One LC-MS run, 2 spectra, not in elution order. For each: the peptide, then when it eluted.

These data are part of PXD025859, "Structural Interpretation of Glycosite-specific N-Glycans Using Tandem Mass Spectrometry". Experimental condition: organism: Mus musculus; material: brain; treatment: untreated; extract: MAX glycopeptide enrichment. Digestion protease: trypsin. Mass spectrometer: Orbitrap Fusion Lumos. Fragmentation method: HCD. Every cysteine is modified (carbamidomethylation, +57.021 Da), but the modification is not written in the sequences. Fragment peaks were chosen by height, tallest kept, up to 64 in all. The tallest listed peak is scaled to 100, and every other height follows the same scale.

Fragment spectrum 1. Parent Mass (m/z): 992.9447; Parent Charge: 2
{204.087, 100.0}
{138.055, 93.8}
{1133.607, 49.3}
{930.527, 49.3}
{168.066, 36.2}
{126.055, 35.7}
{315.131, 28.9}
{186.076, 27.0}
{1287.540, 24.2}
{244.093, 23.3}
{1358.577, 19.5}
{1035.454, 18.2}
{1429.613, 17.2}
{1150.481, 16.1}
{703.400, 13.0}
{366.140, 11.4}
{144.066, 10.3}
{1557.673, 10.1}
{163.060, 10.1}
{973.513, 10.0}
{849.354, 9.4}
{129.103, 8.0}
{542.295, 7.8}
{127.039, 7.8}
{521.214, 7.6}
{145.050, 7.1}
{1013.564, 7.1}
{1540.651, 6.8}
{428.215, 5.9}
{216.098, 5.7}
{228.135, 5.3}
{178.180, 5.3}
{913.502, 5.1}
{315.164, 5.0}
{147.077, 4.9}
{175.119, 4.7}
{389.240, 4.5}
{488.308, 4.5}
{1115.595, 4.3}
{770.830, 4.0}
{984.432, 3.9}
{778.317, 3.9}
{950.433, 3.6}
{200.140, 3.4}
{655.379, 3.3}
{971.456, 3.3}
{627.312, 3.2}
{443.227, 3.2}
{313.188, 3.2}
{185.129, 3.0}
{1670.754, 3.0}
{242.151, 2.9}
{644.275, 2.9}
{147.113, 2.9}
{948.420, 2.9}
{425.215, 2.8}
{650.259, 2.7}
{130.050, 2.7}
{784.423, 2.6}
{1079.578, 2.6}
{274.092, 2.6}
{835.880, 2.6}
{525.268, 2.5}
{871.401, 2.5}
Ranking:
1) NEAIQAAHDSVAQEGQ[Deamidated]CR (good)
Marked peaks: 175.119 y1, 216.098 a2, 244.093 b2, 313.188 internal AIQ, 315.131 b3, 428.215 b4, 521.214 y4, 627.312 b6, 644.275 y11(2+), 650.259 y5, 770.830 y14-NH3(2+), 778.317 y6, 835.880 y15(2+), 849.354 y7, 871.401 y16(2+), 948.420 y8, 950.433 b9, 984.432 precursor-NH3(2+), 1035.454 y9, 1150.481 y10, 1287.540 y11, 1358.577 y12, 1429.613 y13, 1540.651 y14-NH3, 1557.673 y14, 1670.754 y15
Recorded at 40.7 min

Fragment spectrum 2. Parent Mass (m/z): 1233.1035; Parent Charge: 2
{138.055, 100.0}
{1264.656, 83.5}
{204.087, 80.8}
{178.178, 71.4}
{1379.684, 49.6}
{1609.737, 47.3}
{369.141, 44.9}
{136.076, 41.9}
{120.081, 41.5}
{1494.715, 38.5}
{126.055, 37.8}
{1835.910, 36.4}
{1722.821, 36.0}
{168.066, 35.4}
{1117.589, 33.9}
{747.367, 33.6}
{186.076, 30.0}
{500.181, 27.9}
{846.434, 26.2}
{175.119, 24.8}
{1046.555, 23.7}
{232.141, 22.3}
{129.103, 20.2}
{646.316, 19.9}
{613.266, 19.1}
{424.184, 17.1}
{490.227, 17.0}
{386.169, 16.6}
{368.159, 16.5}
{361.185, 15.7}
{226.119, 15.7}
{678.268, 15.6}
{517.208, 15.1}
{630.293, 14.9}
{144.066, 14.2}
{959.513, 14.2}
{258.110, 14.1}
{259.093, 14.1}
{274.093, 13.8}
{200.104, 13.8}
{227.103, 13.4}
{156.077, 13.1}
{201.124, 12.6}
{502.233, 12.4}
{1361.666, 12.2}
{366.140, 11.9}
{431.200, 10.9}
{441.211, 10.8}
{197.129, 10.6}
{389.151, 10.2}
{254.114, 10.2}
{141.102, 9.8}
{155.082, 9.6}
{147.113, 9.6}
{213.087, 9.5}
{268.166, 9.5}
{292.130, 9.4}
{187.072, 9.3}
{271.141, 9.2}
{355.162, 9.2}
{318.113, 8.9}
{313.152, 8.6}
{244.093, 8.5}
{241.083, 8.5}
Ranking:
1) QAADMILLDDN[Deamidated]FASIVTGVEEGR (firm)
Marked peaks: 120.081 imm. F, 175.119 y1, 187.072 internal AD, 200.104 b2, 201.124 internal SI, 232.141 y2, 241.083 internal EE-H2O, 254.114 b3-NH3, 258.110 internal AAD, 259.093 internal EE, 271.141 b3, 318.113 internal ADM, 361.185 y3, 368.159 b4-H2O, 369.141 b4-NH3, 386.169 b4, 389.151 internal AADM, 431.200 internal ADMI, 490.227 y4, 500.181 b5-NH3, 517.208 b5, 613.266 b6-NH3, 630.293 b6, 646.316 y6, 747.367 y7, 846.434 y8, 959.513 y9, 1046.555 y10, 1117.589 y11, 1264.656 y12, 1361.666 y13-H2O, 1379.684 y13, 1494.715 y14, 1609.737 y15, 1722.821 y16, 1835.910 y17
Recorded at 108.3 min